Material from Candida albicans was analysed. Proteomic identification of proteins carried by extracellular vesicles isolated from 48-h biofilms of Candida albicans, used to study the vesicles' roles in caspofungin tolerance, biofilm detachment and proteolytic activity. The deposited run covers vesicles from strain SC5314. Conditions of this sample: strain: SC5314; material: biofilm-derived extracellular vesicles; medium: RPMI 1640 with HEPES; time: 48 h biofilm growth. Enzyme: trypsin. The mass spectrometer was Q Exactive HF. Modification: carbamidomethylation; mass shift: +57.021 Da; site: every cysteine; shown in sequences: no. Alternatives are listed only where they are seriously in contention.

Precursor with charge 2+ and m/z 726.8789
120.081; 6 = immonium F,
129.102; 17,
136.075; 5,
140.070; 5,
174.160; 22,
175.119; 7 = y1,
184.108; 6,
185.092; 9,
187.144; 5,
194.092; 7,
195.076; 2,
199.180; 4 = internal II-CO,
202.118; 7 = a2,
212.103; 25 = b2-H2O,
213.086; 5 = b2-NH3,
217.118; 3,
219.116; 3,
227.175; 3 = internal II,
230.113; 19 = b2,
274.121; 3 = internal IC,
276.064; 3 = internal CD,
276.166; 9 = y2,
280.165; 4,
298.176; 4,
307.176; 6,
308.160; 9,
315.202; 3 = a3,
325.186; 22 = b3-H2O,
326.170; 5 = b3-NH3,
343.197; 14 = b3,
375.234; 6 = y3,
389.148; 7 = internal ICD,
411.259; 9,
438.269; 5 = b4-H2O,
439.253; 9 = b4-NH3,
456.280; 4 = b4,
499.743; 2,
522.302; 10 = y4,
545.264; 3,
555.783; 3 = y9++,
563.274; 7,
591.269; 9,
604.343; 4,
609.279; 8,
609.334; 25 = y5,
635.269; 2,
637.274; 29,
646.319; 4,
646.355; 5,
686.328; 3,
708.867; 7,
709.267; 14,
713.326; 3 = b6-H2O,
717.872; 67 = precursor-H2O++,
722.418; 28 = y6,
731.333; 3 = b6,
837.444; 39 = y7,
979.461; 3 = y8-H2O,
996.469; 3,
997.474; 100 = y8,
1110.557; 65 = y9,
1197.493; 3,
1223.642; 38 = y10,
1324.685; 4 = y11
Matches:
  QTIICDLSFVTR (prob. 99%)
Mods: only the fixed ones | Chemical formula: C63H105N17O20S | Calculated monoisotopic mass: 1451.7443 Da | Precursor error: -0.7 ppm | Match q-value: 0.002 | Protein: pH-regulated antigen PRA1 (PRA1, P87020) | Taxon: Candida albicans | Precursor neutral mass: 1451.743 Da | Termini: one end was not made by the enzyme | Order not shown by the fragments: none